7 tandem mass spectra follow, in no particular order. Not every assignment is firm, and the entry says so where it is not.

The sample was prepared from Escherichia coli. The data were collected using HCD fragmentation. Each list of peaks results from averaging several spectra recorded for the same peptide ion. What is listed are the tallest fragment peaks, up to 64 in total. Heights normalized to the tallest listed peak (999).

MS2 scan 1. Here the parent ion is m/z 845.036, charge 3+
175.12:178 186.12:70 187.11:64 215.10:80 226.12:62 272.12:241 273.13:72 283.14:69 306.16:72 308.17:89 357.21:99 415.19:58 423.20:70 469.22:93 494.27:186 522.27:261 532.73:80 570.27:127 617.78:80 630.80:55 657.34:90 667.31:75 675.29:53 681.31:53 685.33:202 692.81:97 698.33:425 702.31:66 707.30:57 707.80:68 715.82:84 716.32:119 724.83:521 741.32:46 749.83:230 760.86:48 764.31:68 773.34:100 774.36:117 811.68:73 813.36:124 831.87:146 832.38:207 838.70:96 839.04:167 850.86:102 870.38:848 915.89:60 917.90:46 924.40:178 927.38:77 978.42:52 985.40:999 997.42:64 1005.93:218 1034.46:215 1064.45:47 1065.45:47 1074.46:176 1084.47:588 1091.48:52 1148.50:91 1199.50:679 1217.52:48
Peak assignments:
m/z 175.12: y1
m/z 187.11: a2
m/z 215.10: b2
m/z 272.12: b3
m/z 306.16: y2
m/z 308.17: int(GLH)
m/z 423.20: int(DGLH)
m/z 469.22: y3
m/z 494.27: a5
m/z 522.27: b5
m/z 570.27: y4
m/z 657.34: a6
m/z 681.31: y5-NH3
m/z 685.33: b6
m/z 698.33: y5
m/z 716.32: b12-H2O^2
m/z 741.32: y12-H2O^2
m/z 813.36: y6
m/z 839.04: parent-H2O^3
m/z 870.38: y7
m/z 915.89: y15-H2O^2
m/z 985.40: y8
m/z 997.42: y16-H2O^2
m/z 1034.46: b9
m/z 1084.47: y9
m/z 1148.50: b10
m/z 1199.50: y10
m/z 1217.52: y20^2
Best candidate: VDGLHYFSDNK[Carboxymethyl]DVDGDQTYMR (confident)
Modified residues: carboxymethylation on K11; Share of listed intensity explained: 63%; Species: Escherichia coli; Order not shown by the fragments: L4-H5, F7-D9

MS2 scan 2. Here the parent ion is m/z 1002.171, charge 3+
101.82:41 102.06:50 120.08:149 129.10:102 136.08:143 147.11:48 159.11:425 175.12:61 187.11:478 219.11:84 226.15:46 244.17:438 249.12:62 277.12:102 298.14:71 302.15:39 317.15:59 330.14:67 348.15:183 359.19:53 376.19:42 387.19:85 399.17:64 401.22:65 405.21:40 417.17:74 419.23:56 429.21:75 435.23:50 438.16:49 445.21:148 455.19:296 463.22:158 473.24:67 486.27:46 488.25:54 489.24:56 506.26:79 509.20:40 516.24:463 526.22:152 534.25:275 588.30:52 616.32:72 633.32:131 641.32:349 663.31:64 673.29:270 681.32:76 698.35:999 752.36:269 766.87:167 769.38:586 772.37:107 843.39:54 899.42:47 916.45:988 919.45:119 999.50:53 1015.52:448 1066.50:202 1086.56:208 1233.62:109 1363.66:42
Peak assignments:
m/z 102.06: E immonium
m/z 120.08: F immonium
m/z 129.10: y1-H2O
m/z 147.11: y1
m/z 159.11: int(SV-CO)
m/z 187.11: int(SV)
m/z 219.11: int(FA)
m/z 226.15: y2-H2O
m/z 244.17: y2
m/z 249.12: int(EF-CO)
m/z 277.12: int(EF)
m/z 330.14: int(EFA-H2O)
m/z 348.15: int(EFA)
m/z 359.19: y3
m/z 376.19: y8-H2O^2
m/z 463.22: int(SVEF)
m/z 473.24: y4
m/z 641.32: y6
m/z 681.32: y7-NH3
m/z 698.35: y7
m/z 752.36: y8-NH3
m/z 769.38: y8
m/z 899.42: y9-NH3
m/z 916.45: y9
m/z 1015.52: y10
m/z 1086.56: y11
m/z 1233.62: y12
Best candidate: NPM[Oxidation]ELTDVADLLKSVEFAVFAGPANDPK (probable)
Modified residues: oxidation on M3; Share of listed intensity explained: 63%; Species: Escherichia coli; Order not shown by the fragments: N1-E16, P23-A24

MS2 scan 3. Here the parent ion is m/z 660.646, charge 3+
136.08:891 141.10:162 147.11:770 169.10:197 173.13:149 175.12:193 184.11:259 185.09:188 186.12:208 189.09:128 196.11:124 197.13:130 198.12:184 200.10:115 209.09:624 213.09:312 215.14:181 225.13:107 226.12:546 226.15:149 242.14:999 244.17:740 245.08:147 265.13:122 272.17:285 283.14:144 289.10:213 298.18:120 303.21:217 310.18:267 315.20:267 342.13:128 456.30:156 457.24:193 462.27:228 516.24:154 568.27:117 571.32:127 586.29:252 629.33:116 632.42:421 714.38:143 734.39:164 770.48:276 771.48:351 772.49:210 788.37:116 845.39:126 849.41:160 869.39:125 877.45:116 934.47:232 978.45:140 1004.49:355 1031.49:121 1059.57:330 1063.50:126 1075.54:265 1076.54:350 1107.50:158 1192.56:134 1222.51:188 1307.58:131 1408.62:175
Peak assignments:
m/z 136.08: Y immonium
m/z 147.11: y1
m/z 225.13: b2-H2O
m/z 226.12: b2-NH3
m/z 310.18: y2
m/z 457.24: y3
m/z 568.27: y4-H2O
m/z 586.29: y4
m/z 714.38: y5
m/z 788.37: b7
m/z 869.39: y13^2
m/z 934.47: y6
m/z 1063.50: y7
m/z 1192.56: y8
m/z 1307.58: y9
m/z 1408.62: y10
Best candidate: NKSEITDEEY[Carbamidomethyl]KEFYK (confident)
Modified residues: carbamidomethylation on Y10; Share of listed intensity explained: 28%; Species: Escherichia coli; Order not shown by the fragments: N1-K2, S3-I5

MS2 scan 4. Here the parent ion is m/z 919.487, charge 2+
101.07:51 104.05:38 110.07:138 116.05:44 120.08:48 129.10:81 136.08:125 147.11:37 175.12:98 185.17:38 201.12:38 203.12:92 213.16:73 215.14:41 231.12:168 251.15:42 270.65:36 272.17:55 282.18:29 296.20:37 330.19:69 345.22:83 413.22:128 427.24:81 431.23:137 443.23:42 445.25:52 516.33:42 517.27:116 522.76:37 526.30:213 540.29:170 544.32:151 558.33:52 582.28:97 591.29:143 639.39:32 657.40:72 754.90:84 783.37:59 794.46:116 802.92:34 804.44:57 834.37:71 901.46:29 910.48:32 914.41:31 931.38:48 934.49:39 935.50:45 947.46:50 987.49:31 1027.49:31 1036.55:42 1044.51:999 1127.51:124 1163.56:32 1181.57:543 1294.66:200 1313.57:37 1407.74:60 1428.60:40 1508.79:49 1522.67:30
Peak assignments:
m/z 104.05: M immonium
m/z 110.07: H immonium
m/z 175.12: y1
m/z 201.12: int(VT)
m/z 203.12: a2
m/z 215.14: int(TL)
m/z 231.12: b2
m/z 251.15: int(IH)
m/z 282.18: int(PIA)
m/z 330.19: b3
m/z 345.22: y3
m/z 413.22: b4-H2O
m/z 431.23: b4
m/z 516.33: a5
m/z 517.27: y4
m/z 522.76: y9^2
m/z 526.30: b5-H2O
m/z 544.32: b5
m/z 582.28: y10-H2O^2
m/z 591.29: y10^2
m/z 639.39: b6-H2O
m/z 657.40: b6
m/z 754.90: y13^2
m/z 794.46: b7
m/z 804.44: y14^2
m/z 834.37: y7
m/z 910.48: parent-H2O^2
m/z 947.46: y8
m/z 1027.49: y9-NH3
m/z 1044.51: y9
m/z 1163.56: y10-H2O
m/z 1181.57: y10
m/z 1294.66: y11
m/z 1407.74: y12
m/z 1508.79: y13
Best candidate: MVVTLIHPIAMDD[Carbamidomethyl]GLR (possible); MVVTLIHPIAM[Carbamidomethyl]DDGLR (unlikely)

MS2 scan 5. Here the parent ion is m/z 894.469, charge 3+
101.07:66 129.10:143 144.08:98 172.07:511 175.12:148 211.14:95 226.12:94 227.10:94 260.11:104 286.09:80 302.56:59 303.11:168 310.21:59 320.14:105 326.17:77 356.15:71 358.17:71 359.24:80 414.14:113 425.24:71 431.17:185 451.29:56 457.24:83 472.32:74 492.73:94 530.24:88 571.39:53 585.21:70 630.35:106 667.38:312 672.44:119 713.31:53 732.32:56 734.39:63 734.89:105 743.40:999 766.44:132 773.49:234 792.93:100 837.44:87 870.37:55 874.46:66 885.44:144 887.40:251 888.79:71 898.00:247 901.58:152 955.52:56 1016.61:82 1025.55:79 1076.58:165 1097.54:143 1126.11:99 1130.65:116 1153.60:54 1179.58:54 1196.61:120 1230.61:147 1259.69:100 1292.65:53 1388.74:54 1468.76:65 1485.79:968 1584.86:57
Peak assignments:
m/z 101.07: Q immonium
m/z 144.08: a1
m/z 172.07: b1
m/z 175.12: y1
m/z 211.14: int(PL)
m/z 227.10: int(PE)
m/z 260.11: int(MQ)
m/z 286.09: b2-NH3
m/z 303.11: b2
m/z 310.21: int(PLV)
m/z 326.17: int(DPL)
m/z 356.15: int(PEE)
m/z 358.17: int(NDK)
m/z 359.24: y3
m/z 414.14: b3-NH3
m/z 425.24: int(DPLV)
m/z 431.17: b3
m/z 451.29: y8^2
m/z 472.32: y4
m/z 492.73: b9^2
m/z 530.24: b4
m/z 571.39: y5
m/z 585.21: int(PEEND)
m/z 630.35: y11^2
m/z 672.44: y6
m/z 713.31: int(PEENDK)
m/z 734.39: y13-H2O^2
m/z 734.89: y13-NH3^2
m/z 743.40: y13^2
m/z 773.49: y7
m/z 792.93: y14^2
m/z 837.44: y23^3
m/z 870.37: b8-NH3
m/z 887.40: b8
m/z 888.79: parent-NH3^3
m/z 898.00: y16^2
m/z 901.58: y8
m/z 955.52: y17^2
m/z 1016.61: y9
m/z 1076.58: y20^2
m/z 1097.54: b10
m/z 1126.11: y21^2
m/z 1130.65: y10
m/z 1179.58: b11-NH3
m/z 1196.61: b11
m/z 1259.69: y11
m/z 1388.74: y12
m/z 1468.76: y13-NH3
m/z 1485.79: y13
m/z 1584.86: y14
Best candidate: [Carbamyl]-QMQVGGKDPLVPEENDKTTVIALR (confident)
Modified residues: carbamylation on the N-terminus; Share of listed intensity explained: 83%; Species: Escherichia coli; Order not shown by the fragments: G5-K7, A22-L23

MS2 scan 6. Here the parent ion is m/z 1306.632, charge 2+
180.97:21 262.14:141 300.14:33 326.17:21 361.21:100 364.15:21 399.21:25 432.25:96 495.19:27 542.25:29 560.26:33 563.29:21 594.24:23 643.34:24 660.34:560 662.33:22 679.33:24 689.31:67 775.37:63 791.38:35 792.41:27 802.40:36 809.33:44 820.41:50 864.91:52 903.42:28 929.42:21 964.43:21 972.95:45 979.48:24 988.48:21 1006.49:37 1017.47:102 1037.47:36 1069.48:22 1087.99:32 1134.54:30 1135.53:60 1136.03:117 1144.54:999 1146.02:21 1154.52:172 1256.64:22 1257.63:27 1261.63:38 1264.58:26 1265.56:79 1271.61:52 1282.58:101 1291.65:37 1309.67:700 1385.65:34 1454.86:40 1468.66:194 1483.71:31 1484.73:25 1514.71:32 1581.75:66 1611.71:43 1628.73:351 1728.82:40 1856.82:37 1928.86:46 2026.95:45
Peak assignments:
m/z 262.14: y2
m/z 300.14: int(PMA)
m/z 361.21: y3
m/z 364.15: int(SEF)
m/z 399.21: int(PMAV)
m/z 432.25: y4
m/z 495.19: int(HNQD)
m/z 563.29: y5
m/z 660.34: y6
m/z 775.37: y7
m/z 864.91: y14^2
m/z 903.42: y8
m/z 929.42: y15^2
m/z 964.43: y16-NH3^2
m/z 972.95: y16^2
m/z 1017.47: y9
m/z 1037.47: y17^2
m/z 1087.99: y18^2
m/z 1135.53: y19-H2O^2
m/z 1136.03: y19-NH3^2
m/z 1144.54: y19^2
m/z 1154.52: y10
m/z 1264.58: y11-H2O
m/z 1265.56: y11-NH3
m/z 1282.58: y11
m/z 1468.66: y12
m/z 1581.75: y13
m/z 1728.82: y14
Best candidate: PARITESEFLWQHNQDPMAVDK (confident)
Modified residues: none; Share of listed intensity explained: 60%; Species: Escherichia coli; Order not shown by the fragments: P1-R3, D21-K22

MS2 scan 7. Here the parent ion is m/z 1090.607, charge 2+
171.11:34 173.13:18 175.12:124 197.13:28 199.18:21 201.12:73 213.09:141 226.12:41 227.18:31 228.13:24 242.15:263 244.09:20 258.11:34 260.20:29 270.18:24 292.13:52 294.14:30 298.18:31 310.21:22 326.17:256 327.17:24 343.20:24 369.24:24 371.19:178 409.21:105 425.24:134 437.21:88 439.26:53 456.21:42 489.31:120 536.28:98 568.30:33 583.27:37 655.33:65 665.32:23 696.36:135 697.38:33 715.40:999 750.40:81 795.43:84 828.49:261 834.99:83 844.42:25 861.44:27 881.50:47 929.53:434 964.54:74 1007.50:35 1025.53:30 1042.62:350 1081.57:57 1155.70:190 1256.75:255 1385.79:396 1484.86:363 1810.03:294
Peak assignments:
m/z 199.18: int(LI-CO)
m/z 213.09: int(PD)
m/z 227.18: int(LI)
m/z 242.15: b2
m/z 258.11: int(QQ[Deamidated])
m/z 260.20: y2
m/z 326.17: int(PDI)
m/z 327.17: int(PDI) 13C
m/z 343.20: a3
m/z 371.19: b3
m/z 425.24: int(PDIV)
m/z 456.21: int(PETQ)
m/z 489.31: y4
m/z 583.27: b5
m/z 655.33: int(PDIVET)
m/z 696.36: b6
m/z 715.40: y6
m/z 795.43: b7
m/z 828.49: y7
m/z 929.53: y8
m/z 1007.50: b9-H2O
m/z 1042.62: y9
m/z 1155.70: y10
m/z 1256.75: y11
m/z 1385.79: y12
m/z 1484.86: y13
m/z 1810.03: y16
Best candidate: LQQ[Deamidated]PDIVETLITLPETQLK (probable); LQ[Deamidated]QPDIVETLITLPETQLK (unlikely)
Modified residues: deamidation on Q3; Share of listed intensity explained: 79%; Species: Escherichia coli; Order not shown by the fragments: L1-Q2, P4-D5, P14-E15, T16-Q17, L18-K19